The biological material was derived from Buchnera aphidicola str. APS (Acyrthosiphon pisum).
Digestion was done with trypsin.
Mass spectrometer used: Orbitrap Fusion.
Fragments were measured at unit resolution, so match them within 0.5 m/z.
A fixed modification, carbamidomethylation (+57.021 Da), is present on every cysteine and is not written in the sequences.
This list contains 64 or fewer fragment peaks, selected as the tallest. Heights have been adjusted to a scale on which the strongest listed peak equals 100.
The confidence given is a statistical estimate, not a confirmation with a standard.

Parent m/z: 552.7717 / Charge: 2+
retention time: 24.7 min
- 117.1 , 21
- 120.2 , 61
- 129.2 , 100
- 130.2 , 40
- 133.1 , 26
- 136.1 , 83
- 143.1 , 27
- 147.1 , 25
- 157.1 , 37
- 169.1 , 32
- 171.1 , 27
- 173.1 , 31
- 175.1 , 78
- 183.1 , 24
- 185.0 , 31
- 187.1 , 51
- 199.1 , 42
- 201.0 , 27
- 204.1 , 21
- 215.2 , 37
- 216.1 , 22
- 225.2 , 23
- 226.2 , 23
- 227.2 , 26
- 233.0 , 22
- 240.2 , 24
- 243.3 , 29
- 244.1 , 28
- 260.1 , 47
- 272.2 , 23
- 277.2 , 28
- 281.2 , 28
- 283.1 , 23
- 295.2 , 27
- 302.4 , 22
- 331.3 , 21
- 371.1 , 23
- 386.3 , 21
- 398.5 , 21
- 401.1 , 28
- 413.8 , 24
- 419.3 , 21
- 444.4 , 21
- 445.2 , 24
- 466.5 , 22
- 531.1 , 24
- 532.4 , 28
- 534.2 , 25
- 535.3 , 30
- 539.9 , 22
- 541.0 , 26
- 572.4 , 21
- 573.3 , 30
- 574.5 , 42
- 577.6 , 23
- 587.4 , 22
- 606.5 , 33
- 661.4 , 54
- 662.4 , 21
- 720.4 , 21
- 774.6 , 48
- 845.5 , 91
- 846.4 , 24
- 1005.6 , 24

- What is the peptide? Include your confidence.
  VCALEIEDR
Confidence: almost certain, 99%

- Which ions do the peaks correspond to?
  175.1  y1
260.1  b2
272.2  y2-H2O
331.3  b3 or y5²⁺
419.3  y3
444.4  b4
532.4  y4
573.3  b5
661.4  y5
662.4  y5 M+1
774.6  y6
845.5  y7
846.4  y7 M+1
1005.6  y8

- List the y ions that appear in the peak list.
  y1, y3, y4, y5, y6, y7 and y8.